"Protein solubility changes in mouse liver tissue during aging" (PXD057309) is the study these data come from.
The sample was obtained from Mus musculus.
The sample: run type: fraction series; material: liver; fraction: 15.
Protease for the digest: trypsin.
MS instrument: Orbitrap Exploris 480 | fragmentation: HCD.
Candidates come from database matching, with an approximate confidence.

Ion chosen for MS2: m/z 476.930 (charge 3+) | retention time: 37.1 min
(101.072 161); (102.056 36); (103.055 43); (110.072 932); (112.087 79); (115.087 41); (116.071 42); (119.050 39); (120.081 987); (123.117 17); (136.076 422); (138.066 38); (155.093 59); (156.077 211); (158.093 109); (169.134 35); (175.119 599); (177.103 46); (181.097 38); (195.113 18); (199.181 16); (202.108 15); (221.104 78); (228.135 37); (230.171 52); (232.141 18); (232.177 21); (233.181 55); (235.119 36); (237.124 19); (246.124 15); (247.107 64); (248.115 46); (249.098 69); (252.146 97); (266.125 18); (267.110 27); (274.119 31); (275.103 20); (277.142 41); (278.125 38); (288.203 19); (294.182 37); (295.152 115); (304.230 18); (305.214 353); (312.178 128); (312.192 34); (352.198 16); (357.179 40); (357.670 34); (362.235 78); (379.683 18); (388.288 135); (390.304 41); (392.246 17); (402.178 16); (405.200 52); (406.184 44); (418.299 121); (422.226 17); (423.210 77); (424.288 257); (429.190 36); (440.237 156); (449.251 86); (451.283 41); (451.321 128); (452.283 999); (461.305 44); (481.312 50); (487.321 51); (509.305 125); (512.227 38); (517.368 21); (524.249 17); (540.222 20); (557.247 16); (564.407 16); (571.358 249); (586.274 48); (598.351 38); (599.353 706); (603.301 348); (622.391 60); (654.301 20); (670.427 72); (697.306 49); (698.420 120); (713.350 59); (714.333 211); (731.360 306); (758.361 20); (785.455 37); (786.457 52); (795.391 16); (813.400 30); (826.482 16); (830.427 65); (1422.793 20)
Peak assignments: {"b1+": 452.283, "imm F": 120.081, "imm H": 110.072, "b2+": 599.353, "y1+": 175.119, "imm Y": 136.076, "tag ion": 305.214, "y4+": 603.301, "y5+": 731.360, "a1+": 424.288, "a2+": 571.358, "y5-NH3+": 714.333, "imm Q": 101.072, "y3+": 440.237, "y2+": 312.178, "b3+": 698.420, "y2-NH3+": 295.152, "y1-NH3+": 158.093, "imm R-NH3": 112.087, "y3-NH3+": 423.210, "a3+": 670.427, "y6+": 830.427, "y4-NH3+": 586.274, "internal VQ": 228.135, "internal YQH": 429.190, "y5-NH3++": 357.670, "y6-NH3+": 813.400, "internal QH": 266.125, "y3-H2O+": 422.226, "b4+": 826.482, "internal QYQH": 557.247}
First choice: [+304.2071]-FFVQYQHR
ID confidence: secure, 99%
Calculated monoisotopic mass: 1427.7635 Da | Matched intensity: 71% | Backbone bonds with an ion: 7 of 7 | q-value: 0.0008 | Organism: Mus musculus | Measured neutral mass: 1427.768 Da | Residues the ladder does not order: none